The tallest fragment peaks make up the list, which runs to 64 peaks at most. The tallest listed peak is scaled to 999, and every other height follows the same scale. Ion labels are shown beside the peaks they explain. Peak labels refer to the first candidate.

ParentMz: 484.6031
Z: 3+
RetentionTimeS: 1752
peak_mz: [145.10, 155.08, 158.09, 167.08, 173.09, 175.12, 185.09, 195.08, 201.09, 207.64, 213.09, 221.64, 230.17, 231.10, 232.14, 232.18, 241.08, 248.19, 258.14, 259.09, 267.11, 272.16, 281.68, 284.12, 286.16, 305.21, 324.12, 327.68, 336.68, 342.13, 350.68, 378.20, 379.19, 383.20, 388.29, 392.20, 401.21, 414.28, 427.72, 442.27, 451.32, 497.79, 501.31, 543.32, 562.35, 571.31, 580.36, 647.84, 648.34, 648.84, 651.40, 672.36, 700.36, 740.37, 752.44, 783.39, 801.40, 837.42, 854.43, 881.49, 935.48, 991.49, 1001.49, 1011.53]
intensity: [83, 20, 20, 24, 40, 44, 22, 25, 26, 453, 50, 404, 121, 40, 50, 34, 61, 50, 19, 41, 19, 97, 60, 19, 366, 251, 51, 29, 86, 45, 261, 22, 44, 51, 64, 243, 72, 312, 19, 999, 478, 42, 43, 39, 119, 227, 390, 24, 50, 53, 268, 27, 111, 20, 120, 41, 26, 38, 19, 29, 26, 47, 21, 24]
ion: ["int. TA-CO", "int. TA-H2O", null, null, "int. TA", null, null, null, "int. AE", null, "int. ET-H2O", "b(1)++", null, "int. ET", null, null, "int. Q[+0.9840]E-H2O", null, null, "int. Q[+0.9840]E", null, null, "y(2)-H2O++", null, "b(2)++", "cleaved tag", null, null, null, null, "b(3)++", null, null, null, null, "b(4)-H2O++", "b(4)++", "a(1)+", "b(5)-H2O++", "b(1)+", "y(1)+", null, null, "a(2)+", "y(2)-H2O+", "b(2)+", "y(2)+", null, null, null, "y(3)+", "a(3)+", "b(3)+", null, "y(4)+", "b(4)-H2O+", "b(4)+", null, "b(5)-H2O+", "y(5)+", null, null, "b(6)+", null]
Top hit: [+304.2071]-HQ[+0.9840]ETAEK[+304.2071], probability 99%
Modified residues: a TMTpro tag on the N-terminus, deamidation on Q2 and a TMTpro tag on K7
Calculated monoisotopic mass: 1450.7913 Da
Matched intensity: 75%
Bonds covered: 6 of 6
Protein: Follistatin-related protein 1 (FSTL1, Q12841)
Position in protein: 293-299
Taxon: Homo sapiens
Observed mass: 1450.787 Da
Order not shown by the fragments: none

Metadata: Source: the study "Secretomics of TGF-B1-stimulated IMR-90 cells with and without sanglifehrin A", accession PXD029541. This sample is of Homo sapiens origin. Experimental condition: strain: IMR-90; material: lung fibroblast culture supernatant (secretome); method: TMT multiplexed, Orbitrap Fusion Lumos; extract: tryptic peptides. Enzymatic digestion was performed using trypsin.